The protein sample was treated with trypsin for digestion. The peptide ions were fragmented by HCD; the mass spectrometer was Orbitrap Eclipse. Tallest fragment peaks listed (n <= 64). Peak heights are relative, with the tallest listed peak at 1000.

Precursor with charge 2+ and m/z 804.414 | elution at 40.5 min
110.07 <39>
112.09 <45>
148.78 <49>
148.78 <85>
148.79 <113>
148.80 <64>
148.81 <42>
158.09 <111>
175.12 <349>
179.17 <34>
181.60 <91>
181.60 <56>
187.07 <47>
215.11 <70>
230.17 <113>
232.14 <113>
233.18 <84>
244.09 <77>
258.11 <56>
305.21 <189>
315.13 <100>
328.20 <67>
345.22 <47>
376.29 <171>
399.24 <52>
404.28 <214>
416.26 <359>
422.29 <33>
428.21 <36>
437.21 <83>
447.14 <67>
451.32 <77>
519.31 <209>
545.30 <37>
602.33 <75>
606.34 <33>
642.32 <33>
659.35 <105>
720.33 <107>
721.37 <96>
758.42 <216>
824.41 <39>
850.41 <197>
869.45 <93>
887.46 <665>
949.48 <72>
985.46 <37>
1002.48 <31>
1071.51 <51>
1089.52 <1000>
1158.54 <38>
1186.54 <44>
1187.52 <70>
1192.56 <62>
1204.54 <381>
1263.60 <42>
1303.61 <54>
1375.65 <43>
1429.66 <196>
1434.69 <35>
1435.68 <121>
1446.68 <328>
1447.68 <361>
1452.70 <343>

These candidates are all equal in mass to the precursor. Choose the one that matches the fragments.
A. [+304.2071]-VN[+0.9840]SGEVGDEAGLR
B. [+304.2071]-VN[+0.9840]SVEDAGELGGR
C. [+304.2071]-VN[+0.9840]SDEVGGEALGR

The peptide is [+304.2071]-VN[+0.9840]SDEVGGEALGR (C).

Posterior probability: 0.99
Peak assignments: y11 (1089.52), y9 (887.46), y12 (1204.54), y4 (416.26), y1 (175.12), y8 (758.42), b1 (404.28), b2 (519.31), b5 (850.41), tag ion (305.21), a1 (376.29), y2 (232.14), y1-NH3 (158.09), y7 (659.35), internal-GGEA (315.13), b4 (721.37), y9-H2O (869.45), internal-GGE (244.09), y6 (602.33), b6 (949.48), y2-NH3 (215.11), y12-NH3 (1187.52), internal-N[+0.9840]SDE (447.14), y3-NH3 (328.20), b9 (1192.56), internal-GEA (258.11), y4-NH3 (399.24), y11-H2O (1071.51), y3 (345.22), internal-GE (187.07), imm(R-NH3) (112.09), y12-H2O (1186.54), b10 (1263.60), y5 (545.30), y10-NH3 (985.46), b3 (606.34), y7-NH3 (642.32), y10 (1002.48)